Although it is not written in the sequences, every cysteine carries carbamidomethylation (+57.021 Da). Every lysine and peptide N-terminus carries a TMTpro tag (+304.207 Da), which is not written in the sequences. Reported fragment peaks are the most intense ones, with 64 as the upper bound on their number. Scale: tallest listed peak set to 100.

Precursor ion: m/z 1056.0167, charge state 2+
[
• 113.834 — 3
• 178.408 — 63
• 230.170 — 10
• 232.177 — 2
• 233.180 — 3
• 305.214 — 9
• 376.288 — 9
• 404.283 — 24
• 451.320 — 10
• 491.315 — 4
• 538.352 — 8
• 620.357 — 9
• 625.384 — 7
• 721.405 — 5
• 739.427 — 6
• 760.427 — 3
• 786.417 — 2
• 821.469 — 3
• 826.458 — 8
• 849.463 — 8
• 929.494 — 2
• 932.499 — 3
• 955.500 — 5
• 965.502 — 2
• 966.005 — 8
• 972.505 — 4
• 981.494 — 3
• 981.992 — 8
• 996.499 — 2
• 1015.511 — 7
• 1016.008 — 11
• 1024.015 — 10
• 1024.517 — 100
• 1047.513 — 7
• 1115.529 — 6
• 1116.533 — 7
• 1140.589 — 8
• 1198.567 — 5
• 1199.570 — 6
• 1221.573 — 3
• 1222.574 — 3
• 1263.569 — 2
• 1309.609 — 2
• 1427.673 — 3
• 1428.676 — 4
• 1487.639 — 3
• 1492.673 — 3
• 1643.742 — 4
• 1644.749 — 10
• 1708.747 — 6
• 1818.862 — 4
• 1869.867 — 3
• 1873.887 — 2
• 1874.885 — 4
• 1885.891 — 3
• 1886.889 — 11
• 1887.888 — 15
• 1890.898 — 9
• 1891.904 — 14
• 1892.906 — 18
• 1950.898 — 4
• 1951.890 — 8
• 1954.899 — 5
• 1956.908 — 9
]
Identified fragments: b1 at 404.283; precursor-CH4SO++ at 1024.015; y1 at 451.320; cleaved tag at 305.214; b3 at 620.357; a1 at 376.288; y5 at 826.458; y2 at 538.352; b5 at 849.463; y3 at 625.384; y7 M+1 at 1116.533; y7 at 1115.529; y8-CH4SO M+1 at 1199.570; y4 at 739.427; b4 at 721.405; y8-CH4SO at 1198.567; y6 at 955.500; y10-CH4SO M+1 at 1428.676; b2 at 491.315; y12-CH4SO at 1643.742; b8-CH4SO M+1 at 1222.574; b6-CH4SO at 932.499; b8-CH4SO at 1221.573; a5 at 821.469; y10-CH4SO at 1427.673; b6 at 996.499
Candidates:
1. VSETQM(ox)CESNSSK, 99%
Modifications: oxidation on M6 | Molecular formula: C72[13C]14H145N19[15N]4O33S2 | Monoisotopic mass: 2110.0168 Da | Intensity explained: 31% | Measured neutral mass: 2110.019 Da

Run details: The sample comes from Homo sapiens. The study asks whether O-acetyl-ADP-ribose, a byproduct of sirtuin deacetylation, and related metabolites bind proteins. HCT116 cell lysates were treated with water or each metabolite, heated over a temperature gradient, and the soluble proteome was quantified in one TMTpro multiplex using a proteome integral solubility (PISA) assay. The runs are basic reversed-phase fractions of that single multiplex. Recorded for this sample: strain: HCT116; material: cell lysate; extract: soluble fraction after 48-58 °C heat gradient; multiplexed treatments: water control, O-acetyl-ADP-ribose, ADP-ribose, nicotinamide, NAD, AMP (1 mM each). Digestion was done with trypsin. Spectra were recorded on Orbitrap Fusion Lumos using HCD fragmentation.